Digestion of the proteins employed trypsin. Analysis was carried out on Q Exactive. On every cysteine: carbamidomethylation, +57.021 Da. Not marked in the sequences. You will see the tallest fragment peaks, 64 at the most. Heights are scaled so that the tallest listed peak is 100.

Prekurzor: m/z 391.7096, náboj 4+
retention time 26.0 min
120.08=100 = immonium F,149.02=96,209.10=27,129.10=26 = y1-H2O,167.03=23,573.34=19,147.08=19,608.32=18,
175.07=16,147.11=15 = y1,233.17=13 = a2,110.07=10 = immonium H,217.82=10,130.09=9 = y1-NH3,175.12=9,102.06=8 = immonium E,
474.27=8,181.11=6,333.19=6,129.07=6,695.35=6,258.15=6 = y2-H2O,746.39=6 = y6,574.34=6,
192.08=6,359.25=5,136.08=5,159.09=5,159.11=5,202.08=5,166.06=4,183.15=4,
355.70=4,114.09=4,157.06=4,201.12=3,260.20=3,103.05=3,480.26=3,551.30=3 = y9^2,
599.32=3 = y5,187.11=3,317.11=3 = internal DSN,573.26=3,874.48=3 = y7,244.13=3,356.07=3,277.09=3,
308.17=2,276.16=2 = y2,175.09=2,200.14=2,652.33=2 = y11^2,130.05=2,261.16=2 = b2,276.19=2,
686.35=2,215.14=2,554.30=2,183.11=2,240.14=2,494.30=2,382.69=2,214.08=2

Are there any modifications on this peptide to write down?
No modification to report.

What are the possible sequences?
1) FLDSNIKFSHVEK (prob. 0.99)

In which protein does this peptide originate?
Apolipoprotein B-100 (APOB, P04114), residues 1430 to 1442.

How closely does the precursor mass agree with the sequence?
Theory gives m/z 391.7096; the error is then 0.0 ppm.

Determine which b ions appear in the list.
b2.